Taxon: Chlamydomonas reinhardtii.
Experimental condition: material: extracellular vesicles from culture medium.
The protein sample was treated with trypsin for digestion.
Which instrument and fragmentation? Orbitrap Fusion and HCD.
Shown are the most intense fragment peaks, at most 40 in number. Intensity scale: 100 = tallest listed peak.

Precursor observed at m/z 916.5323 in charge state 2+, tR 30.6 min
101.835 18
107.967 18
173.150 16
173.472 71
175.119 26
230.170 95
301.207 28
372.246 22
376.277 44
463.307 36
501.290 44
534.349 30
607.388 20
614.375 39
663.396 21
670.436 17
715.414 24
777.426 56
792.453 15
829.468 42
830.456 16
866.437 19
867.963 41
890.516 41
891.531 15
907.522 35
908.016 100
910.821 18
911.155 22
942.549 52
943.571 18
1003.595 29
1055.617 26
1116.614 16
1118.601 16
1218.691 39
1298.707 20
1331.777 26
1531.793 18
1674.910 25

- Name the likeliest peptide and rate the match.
  [TMT6plex]-AAELTNIINEASK[TMT6plex]
Confidence: 99%
Close rivals: none found

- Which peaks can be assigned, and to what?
  whole tag 230.170, b1 301.207, b2 372.246, y1 376.277, y2 463.307, b3 501.290, y3 534.349, b4 614.375, y4 663.396, b5 715.414, y5 777.426, b6 829.468, y6 890.516, precursor-H2O++ 907.522, precursor-NH3++ 908.016, b7 942.549, y7 1003.595, b8 1055.617, y9 1218.691, b10 1298.707, y10 1331.777

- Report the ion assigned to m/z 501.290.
  The ion b3 accounts for m/z 501.290: the first 3 residues (AAE), charge 1+.

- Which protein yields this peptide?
  Uncharacterized protein (CHLRE_18g750047v5, A0A2K3CNK7), residues 4412 to 4424 (shared; other genes: 3).